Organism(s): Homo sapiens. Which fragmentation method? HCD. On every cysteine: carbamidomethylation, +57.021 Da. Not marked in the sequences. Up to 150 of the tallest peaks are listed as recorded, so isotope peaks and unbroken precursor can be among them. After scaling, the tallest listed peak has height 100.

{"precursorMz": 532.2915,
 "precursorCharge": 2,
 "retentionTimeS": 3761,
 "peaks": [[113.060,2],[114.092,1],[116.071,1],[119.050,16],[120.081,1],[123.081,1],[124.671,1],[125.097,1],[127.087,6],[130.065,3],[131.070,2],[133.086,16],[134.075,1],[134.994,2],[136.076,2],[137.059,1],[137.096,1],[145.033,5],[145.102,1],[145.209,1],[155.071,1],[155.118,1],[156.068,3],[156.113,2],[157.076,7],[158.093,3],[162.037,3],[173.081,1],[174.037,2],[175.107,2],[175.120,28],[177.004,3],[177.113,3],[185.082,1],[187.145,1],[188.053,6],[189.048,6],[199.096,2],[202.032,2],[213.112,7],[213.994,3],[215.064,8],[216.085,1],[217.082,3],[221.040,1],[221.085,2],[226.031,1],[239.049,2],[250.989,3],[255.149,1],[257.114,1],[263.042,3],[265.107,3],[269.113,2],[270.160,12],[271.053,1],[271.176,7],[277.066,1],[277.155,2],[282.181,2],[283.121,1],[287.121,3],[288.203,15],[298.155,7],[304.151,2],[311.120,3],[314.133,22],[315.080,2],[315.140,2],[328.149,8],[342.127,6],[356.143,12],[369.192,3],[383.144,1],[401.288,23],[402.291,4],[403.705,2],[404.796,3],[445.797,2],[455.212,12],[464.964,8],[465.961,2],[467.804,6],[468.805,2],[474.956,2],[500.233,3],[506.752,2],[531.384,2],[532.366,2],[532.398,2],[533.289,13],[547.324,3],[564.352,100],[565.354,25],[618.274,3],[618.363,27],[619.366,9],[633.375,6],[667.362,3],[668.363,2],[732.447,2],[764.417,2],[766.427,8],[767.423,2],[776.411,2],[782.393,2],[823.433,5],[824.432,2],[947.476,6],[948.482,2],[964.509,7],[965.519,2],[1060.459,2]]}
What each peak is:
175.12,y1
288.20,y2
401.29,y3
564.35,y4
964.51,y8
500.23,b5
158.09,y1-NH3
271.18,y2-NH3
547.32,y4-NH3
633.38,y5-H2O
947.48,y8-NH3
314.13,TPN(+0.98) internal
136.08,imm(Y)
402.29,y3 M+1
565.35,y4 M+1
948.48,y8-NH3 M+1
965.52,y8 M+1
Sequence: VTPN(+0.98)SYLLR
Estimated probability: 90%
Theoretical neutral mass: 1062.5710 Da | Explained intensity: 42% | Bonds covered: 5 of 8